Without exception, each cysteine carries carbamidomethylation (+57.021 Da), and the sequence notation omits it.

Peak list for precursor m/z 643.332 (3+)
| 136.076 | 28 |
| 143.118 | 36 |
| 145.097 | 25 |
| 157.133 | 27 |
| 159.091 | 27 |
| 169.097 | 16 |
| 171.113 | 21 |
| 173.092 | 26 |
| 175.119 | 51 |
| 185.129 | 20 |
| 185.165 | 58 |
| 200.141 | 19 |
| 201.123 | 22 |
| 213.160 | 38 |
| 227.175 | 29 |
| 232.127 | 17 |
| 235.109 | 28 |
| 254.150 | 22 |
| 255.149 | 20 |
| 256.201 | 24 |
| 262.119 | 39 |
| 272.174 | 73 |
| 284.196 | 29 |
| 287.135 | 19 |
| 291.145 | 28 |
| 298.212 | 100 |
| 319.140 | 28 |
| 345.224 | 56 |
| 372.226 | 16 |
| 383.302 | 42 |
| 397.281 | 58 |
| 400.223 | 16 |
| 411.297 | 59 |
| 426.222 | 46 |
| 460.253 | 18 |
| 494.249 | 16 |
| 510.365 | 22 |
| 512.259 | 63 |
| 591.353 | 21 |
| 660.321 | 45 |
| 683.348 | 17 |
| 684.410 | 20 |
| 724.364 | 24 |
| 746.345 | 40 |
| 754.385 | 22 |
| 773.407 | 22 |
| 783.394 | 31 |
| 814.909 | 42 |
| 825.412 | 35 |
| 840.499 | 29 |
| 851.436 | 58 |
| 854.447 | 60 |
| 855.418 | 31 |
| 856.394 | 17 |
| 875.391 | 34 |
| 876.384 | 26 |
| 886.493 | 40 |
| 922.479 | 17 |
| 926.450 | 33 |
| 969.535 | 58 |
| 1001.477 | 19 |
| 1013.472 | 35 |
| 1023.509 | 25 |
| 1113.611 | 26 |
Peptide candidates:
1) WLSTNHGPIAPAELEHR [0.90]
Modified residues: none
Bonds covered: 6 of 16
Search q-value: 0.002
Observed mass: 1926.974 Da
Peak identities: 175.119 y1; 683.348 y5; 754.385 y6; 851.436 y7; 426.222 y7++; 922.479 y8; 814.909 y15++; 272.174 a2; 159.091 Imm-W

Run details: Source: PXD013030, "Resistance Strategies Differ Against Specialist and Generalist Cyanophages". Sample conditions: organism: Synechococcus; treatment: cyanophage infection. The sample was digested using trypsin. Run on Q Exactive, fragmented with HCD.